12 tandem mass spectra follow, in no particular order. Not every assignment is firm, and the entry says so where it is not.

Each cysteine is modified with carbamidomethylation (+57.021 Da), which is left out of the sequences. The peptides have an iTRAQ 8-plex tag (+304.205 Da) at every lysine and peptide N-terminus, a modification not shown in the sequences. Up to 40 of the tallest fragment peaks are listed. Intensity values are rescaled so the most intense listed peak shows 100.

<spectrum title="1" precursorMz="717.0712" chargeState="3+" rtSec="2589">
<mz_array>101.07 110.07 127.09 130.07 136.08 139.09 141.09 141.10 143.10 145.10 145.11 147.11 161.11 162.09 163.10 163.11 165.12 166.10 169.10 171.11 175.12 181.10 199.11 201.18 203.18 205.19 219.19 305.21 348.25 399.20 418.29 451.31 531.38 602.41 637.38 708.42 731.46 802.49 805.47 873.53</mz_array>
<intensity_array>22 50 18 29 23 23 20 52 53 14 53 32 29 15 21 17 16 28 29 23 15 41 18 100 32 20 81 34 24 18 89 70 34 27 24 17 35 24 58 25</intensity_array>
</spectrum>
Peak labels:
| m/z | ion |
|---|---|
| 451.31 | y1 |
| 637.38 | y3 |
| 708.42 | y4 |
| 805.47 | y5 |
| 418.29 | b1 |
| 531.38 | b2 |
| 602.41 | b3 |
| 731.46 | b4 |
| 802.49 | b5 |
| 873.53 | b6 |
| 305.21 | tag ion |
Proposed peptide: IIAEAAN[+0.9840]GPTTPAADK (leaning, 65%) or IIAEAANGPTTPAADK via the M+1 peak (doubtful, 25%)

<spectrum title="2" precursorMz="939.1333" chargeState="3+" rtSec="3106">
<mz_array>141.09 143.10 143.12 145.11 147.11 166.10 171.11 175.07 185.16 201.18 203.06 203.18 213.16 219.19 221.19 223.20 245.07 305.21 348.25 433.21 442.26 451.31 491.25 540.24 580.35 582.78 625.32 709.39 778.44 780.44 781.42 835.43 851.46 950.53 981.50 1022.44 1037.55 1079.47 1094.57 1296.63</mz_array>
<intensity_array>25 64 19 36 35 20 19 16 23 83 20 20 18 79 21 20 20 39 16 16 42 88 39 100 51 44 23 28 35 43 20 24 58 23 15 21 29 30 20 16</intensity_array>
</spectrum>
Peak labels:
| m/z | ion |
|---|---|
| 451.31 | y1 |
| 580.35 | y2 |
| 709.39 | y3 |
| 780.44 | y4 |
| 851.46 | y5 |
| 950.53 | y6 |
| 1037.55 | y7 |
| 1296.63 | y10 |
| 442.26 | b1 |
| 1022.44 | b6 |
| 1079.47 | b7 |
| 540.24 | b7++ |
| 625.32 | b3-H3PO4 |
| 491.25 | b7-H3PO4++ |
| 1094.57 | b8-H3PO4 |
| 305.21 | tag ion |
Proposed peptide: HNS[+79.9663]GLEGIVIDSGN[+0.9840]SVAAEEK (leaning, 80%) or HNS[+79.9663]GLEGIVIDSGNSVAAEEK via the M+1 peak (doubtful, 5%)

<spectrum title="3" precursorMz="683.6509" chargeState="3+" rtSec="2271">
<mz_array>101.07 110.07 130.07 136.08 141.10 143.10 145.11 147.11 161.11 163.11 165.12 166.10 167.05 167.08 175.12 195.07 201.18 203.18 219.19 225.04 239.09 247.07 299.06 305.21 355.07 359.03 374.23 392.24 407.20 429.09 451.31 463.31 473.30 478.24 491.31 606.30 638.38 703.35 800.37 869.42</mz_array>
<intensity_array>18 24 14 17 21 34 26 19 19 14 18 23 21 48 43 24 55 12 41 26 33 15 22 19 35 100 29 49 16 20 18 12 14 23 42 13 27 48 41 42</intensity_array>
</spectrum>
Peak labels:
| m/z | ion |
|---|---|
| 175.12 | y1 |
| 407.20 | y3 |
| 478.24 | y4 |
| 606.30 | y5 |
| 703.35 | y6 |
| 392.24 | b1 |
| 491.31 | b2 |
| 638.38 | b3 |
| 869.42 | y8-H3PO4 |
| 473.30 | b2-H2O |
| 463.31 | a2 |
| 101.07 | imm Q |
| 305.21 | tag ion |
Proposed peptide: SVFTNN[+0.9840]NPS[+79.9663]PQATMR (doubtful, 25%) or SVFTNNN[+0.9840]PS[+79.9663]PQATMR (doubtful, 25%) or SVFTN[+0.9840]NNPS[+79.9663]PQATMR (doubtful, 20%) or SVFTNNNPS[+79.9663]PQATMR via the M+1 peak (doubtful, 20%)

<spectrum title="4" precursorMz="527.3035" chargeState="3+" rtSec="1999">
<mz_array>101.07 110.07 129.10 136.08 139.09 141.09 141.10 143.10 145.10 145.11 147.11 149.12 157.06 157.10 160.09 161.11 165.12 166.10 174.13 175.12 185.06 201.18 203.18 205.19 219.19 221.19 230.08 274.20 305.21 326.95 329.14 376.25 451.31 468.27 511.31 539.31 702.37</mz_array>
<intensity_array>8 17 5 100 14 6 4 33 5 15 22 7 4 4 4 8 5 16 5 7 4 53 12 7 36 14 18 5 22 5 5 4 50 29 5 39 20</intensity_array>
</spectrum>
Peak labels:
| m/z | ion |
|---|---|
| 451.31 | y1 |
| 468.27 | b1 |
| 539.31 | b2 |
| 702.37 | b3 |
| 511.31 | a2 |
| 329.14 | int VN[+0.9840]N |
| 136.08 | imm Y |
Proposed peptide: YAYVN[+0.9840]NVK (tentative, 45%) or YAYVNNVK via the M+1 peak (doubtful, 30%) or YAYVNN[+0.9840]VK (doubtful, 10%)

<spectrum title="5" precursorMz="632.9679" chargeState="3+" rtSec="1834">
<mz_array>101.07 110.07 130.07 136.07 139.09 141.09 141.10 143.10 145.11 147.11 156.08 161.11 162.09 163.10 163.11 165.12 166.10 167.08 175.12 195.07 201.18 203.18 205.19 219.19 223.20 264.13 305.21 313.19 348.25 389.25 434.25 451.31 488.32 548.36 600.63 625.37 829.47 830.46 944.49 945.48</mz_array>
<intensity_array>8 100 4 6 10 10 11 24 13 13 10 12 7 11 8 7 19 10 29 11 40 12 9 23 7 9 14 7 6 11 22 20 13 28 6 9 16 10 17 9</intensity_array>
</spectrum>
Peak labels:
| m/z | ion |
|---|---|
| 175.12 | y1 |
| 389.25 | y3 |
| 488.32 | y4 |
| 625.37 | y5 |
| 313.19 | y5++ |
| 829.47 | y7 |
| 944.49 | y8 |
| 434.25 | b1 |
| 101.07 | imm Q |
| 110.07 | imm H |
| 305.21 | tag ion |
Proposed peptide: ES[+79.9663]SQHN[+0.9840]GFHVLTR (leaning, 65%)

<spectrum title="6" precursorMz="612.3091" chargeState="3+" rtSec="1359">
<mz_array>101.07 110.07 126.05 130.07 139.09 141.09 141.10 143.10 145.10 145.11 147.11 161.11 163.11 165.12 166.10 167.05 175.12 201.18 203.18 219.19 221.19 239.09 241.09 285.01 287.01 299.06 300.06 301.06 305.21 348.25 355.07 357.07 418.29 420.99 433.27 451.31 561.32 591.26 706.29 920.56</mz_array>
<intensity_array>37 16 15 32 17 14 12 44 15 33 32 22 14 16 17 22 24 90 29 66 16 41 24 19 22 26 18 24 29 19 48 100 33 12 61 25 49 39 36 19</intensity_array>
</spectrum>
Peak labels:
| m/z | ion |
|---|---|
| 175.12 | y1 |
| 591.26 | y5 |
| 706.29 | y6 |
| 433.27 | b1 |
| 561.32 | b2 |
| 101.07 | imm Q |
| 305.21 | tag ion |
Proposed peptide: QQIGGNNLN[+0.9840]NNMGR (tentative, 45%)

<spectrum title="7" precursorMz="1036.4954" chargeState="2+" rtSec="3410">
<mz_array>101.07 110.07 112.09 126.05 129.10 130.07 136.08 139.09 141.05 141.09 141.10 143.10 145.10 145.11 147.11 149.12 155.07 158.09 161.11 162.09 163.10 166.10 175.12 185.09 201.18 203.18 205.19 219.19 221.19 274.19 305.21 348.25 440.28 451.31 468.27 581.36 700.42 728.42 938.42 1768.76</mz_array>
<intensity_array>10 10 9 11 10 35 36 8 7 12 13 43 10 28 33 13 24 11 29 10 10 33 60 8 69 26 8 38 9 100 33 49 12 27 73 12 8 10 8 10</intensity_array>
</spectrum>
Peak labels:
| m/z | ion |
|---|---|
| 175.12 | y1 |
| 274.19 | y2 |
| 938.42 | y7 |
| 468.27 | b1 |
| 581.36 | b2 |
| 728.42 | b3 |
| 158.09 | y1-NH3 |
| 440.28 | a1 |
| 700.42 | a3 |
| 101.07 | imm Q |
| 112.09 | imm R-NH3 |
| 136.08 | imm Y |
Proposed peptide: YLFAYGN[+0.9840]QEYEDVR (tentative, 40%) or YLFAYGNQEYEDVR via the M+1 peak (doubtful, 30%)

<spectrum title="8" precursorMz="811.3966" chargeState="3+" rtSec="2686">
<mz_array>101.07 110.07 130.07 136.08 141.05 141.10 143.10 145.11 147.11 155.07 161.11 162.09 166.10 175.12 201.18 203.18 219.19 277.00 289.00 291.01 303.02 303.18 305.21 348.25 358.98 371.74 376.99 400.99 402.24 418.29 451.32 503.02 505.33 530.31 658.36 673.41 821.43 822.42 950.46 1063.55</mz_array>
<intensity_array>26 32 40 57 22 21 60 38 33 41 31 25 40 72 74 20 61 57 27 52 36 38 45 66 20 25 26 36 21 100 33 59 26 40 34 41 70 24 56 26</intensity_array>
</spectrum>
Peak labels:
| m/z | ion |
|---|---|
| 175.12 | y1 |
| 303.18 | y2 |
| 402.24 | y3 |
| 530.31 | y4 |
| 658.36 | y5 |
| 821.43 | y6 |
| 950.46 | y7 |
| 1063.55 | y8 |
| 418.29 | b1 |
| 505.33 | b2 |
| 673.41 | b4-H3PO4 |
| 101.07 | imm Q |
| 136.08 | imm Y |
| 305.21 | tag ion |
Proposed peptide: ISVS[+79.9663]PGGNN[+0.9840]GTLEYQQVQR (tentative, 45%) or ISVS[+79.9663]PGGNNGTLEYQQVQR via the M+1 peak (doubtful, 25%) or ISVS[+79.9663]PGGN[+0.9840]NGTLEYQQVQR (doubtful, 15%)

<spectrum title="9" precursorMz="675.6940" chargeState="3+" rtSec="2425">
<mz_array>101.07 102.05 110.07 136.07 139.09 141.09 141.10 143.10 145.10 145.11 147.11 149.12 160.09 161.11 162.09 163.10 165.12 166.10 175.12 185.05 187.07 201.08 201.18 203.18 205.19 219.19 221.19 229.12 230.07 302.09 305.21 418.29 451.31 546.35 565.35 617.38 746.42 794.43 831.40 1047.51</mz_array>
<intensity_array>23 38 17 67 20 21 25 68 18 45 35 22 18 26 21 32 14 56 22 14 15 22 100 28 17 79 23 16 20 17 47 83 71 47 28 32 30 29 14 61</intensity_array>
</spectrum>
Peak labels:
| m/z | ion |
|---|---|
| 451.31 | y1 |
| 565.35 | y2 |
| 418.29 | b1 |
| 546.35 | b2 |
| 617.38 | b3 |
| 746.42 | b4 |
| 1047.51 | b7 |
| 302.09 | int ADD |
| 101.07 | imm Q |
| 102.05 | imm E |
| 305.21 | tag ion |
Proposed peptide: IQAEADDLANN[+0.9840]NK (tentative, 50%) or IQAEADDLAN[+0.9840]NNK (doubtful, 30%)

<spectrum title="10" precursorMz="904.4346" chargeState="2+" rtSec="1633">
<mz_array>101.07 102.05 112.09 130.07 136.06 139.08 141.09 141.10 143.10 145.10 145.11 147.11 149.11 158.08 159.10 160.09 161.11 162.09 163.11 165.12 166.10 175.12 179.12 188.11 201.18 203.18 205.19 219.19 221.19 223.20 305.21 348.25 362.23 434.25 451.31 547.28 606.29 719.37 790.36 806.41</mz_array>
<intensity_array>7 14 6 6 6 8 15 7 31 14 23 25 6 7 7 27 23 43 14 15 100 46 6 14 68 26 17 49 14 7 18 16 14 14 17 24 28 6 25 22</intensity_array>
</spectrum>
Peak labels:
| m/z | ion |
|---|---|
| 175.12 | y1 |
| 547.28 | y5 |
| 790.36 | y7 |
| 362.23 | b1 |
| 606.29 | b3 |
| 719.37 | b4 |
| 806.41 | b5 |
| 101.07 | imm Q |
| 102.05 | imm E |
| 112.09 | imm R-NH3 |
| 305.21 | tag ion |
Proposed peptide: GEDLSPN[+0.9840]QDGSIDR (tentative, 55%) or GEDLSPNQDGSIDR via the M+1 peak (doubtful, 30%)

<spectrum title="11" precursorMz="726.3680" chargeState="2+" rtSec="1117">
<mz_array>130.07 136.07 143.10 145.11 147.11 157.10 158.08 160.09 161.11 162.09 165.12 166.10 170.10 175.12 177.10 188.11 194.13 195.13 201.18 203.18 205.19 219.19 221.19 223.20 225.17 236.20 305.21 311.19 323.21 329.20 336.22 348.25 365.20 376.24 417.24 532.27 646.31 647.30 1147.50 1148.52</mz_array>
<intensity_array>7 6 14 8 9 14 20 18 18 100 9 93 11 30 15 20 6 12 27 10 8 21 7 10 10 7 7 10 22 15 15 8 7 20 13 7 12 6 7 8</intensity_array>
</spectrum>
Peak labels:
| m/z | ion |
|---|---|
| 175.12 | y1 |
| 417.24 | y3 |
| 532.27 | y4 |
| 646.31 | y5 |
| 376.24 | b1 |
| 348.25 | a1 |
| 305.21 | tag ion |
Proposed peptide: AVESN[+0.9840]NDLER (tentative, 50%) or AVESNN[+0.9840]DLER (doubtful, 20%) or AVESNNDLER via the M+1 peak (doubtful, 15%)

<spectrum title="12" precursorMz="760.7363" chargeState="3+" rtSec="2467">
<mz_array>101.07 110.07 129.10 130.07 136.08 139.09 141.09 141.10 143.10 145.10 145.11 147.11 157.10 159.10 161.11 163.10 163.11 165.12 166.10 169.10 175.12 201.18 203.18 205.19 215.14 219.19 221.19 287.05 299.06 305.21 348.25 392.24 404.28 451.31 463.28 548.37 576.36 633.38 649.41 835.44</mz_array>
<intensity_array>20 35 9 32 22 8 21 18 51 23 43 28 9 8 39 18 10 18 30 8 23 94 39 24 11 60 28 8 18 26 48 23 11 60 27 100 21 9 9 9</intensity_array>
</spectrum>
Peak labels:
| m/z | ion |
|---|---|
| 451.31 | y1 |
| 548.37 | y2 |
| 649.41 | y3 |
| 392.24 | b1 |
| 463.28 | b2 |
| 576.36 | b3 |
| 633.38 | b4 |
| 305.21 | tag ion |
Proposed peptide: SAIGNS[+79.9663]ISSNTTLTPK via the M+1 peak (doubtful, 30%) or SAIGNS[+79.9663]ISSN[+0.9840]TTLTPK (doubtful, 20%) or SAIGN[+0.9840]S[+79.9663]ISSNTTLTPK (doubtful, 10%) or SAIGNSISSNTT[+79.9663]LTPK via the M+1 peak (doubtful, 5%)

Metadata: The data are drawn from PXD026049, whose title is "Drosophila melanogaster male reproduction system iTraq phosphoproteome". Organism: Drosophila melanogaster. Digestion enzyme: trypsin. The mass spectrometer used was Q Exactive HF, with HCD as the fragmentation method.